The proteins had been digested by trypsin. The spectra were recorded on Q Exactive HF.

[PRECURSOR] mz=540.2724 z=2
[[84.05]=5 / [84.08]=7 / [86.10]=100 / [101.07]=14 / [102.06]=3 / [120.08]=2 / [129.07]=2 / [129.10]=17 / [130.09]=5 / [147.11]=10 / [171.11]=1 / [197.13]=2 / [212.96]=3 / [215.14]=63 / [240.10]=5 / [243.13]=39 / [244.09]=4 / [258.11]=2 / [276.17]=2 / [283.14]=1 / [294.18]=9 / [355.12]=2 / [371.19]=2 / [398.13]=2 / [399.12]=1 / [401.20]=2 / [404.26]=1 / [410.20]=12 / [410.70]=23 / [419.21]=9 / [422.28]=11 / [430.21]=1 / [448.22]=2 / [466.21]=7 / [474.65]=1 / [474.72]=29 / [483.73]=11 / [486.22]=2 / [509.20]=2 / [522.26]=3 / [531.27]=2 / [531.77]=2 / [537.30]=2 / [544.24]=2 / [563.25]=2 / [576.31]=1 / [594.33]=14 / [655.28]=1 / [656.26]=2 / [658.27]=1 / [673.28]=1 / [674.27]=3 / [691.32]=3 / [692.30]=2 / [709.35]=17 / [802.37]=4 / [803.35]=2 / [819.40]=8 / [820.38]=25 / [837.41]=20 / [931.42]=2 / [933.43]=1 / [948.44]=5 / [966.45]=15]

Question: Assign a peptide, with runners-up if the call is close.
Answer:
  IEQDGDKFK: 99%

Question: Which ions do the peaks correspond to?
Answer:
immonium E-H2O	84.05
immonium K-NH3	84.08
immonium L/I	86.10
immonium Q	101.07
immonium E	102.06
immonium F	120.08
y1-H2O	129.10
y1-NH3	130.09
y1	147.11
a2	215.14
int EQ-H2O	240.10
b2	243.13
int QD	244.09
int EQ	258.11
y2-H2O	276.17
y2	294.18
b3	371.19
y3-H2O	404.26
y7-H2O++	410.20
y7-NH3++	410.70
y7++	419.21
y3	422.28
int GDKF	448.22
y8-H2O++	474.72
y8++	483.73
b4	486.22
y4	537.30
y5-H2O	576.31
y5	594.33
b6	658.27
y6	709.35
y7-H2O	819.40
y7-NH3	820.38
y7	837.41
b8	933.43
y8-H2O	948.44
y8	966.45

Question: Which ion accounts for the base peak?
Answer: The m/z 86.10 peak is immonium L/I, meaning the immonium ion of leucine or isoleucine.

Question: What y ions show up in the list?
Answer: y1, y2, y3, y4, y5, y6, y7 and y8.